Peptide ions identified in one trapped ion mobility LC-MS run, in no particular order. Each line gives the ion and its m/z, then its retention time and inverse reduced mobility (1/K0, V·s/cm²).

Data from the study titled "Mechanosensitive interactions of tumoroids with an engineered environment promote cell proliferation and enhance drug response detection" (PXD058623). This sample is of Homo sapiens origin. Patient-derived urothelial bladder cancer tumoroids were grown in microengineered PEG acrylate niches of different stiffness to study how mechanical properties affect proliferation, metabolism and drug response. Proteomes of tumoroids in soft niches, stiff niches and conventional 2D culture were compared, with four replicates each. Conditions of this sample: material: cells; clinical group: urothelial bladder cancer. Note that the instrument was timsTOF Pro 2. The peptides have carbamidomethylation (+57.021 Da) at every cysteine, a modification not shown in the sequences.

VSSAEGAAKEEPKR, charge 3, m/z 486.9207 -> 1/K0 0.785, RT 5.6 min
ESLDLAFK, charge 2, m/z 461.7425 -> 1/K0 0.776, RT 29.1 min
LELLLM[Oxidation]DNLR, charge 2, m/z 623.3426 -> 1/K0 0.932, RT 34.4 min
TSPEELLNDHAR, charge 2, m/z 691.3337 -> 1/K0 0.937, RT 20.0 min
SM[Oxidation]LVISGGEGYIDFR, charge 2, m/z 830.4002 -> 1/K0 1.037, RT 33.7 min
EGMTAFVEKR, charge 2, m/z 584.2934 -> 1/K0 0.887, RT 16.3 min
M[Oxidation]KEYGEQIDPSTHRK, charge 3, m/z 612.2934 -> 1/K0 0.845, RT 7.7 min
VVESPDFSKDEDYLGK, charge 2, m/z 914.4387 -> 1/K0 1.109, RT 23.8 min
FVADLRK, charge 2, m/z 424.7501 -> 1/K0 0.764, RT 12.1 min
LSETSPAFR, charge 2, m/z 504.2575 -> 1/K0 0.798, RT 15.2 min
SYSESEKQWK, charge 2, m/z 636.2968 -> 1/K0 0.908, RT 8.9 min
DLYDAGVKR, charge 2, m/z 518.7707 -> 1/K0 0.825, RT 12.6 min
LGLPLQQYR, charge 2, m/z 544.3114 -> 1/K0 0.846, RT 29.0 min
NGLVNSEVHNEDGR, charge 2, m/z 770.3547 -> 1/K0 0.977, RT 10.2 min
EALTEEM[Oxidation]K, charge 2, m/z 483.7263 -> 1/K0 0.794, RT 17.7 min
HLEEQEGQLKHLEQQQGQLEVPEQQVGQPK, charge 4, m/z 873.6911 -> 1/K0 1.033, RT 22.4 min
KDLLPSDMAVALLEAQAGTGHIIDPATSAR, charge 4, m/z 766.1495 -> 1/K0 0.941, RT 41.3 min
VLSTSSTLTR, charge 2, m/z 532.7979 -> 1/K0 0.840, RT 13.6 min
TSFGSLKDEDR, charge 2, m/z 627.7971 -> 1/K0 0.910, RT 12.6 min
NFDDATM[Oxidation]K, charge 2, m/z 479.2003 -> 1/K0 0.770, RT 8.5 min
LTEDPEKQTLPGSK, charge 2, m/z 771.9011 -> 1/K0 0.987, RT 12.6 min
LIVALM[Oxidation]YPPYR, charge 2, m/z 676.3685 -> 1/K0 0.941, RT 33.9 min
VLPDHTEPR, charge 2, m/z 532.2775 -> 1/K0 0.851, RT 8.0 min
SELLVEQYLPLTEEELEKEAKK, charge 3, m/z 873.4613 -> 1/K0 0.973, RT 37.4 min
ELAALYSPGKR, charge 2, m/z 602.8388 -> 1/K0 0.889, RT 17.5 min
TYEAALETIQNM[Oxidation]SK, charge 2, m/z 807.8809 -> 1/K0 1.065, RT 25.7 min
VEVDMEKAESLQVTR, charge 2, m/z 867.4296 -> 1/K0 1.098, RT 22.4 min
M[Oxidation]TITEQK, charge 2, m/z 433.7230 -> 1/K0 0.758, RT 6.1 min
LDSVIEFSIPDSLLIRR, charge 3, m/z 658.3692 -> 1/K0 0.899, RT 41.0 min
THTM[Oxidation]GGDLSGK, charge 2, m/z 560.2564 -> 1/K0 0.832, RT 5.2 min
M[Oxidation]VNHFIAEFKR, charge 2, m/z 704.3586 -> 1/K0 0.958, RT 18.4 min
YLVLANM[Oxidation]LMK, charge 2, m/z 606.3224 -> 1/K0 0.903, RT 35.8 min
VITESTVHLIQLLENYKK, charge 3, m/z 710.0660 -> 1/K0 0.939, RT 37.0 min
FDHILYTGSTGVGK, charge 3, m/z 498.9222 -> 1/K0 0.757, RT 21.3 min
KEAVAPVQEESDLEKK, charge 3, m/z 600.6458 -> 1/K0 0.848, RT 11.6 min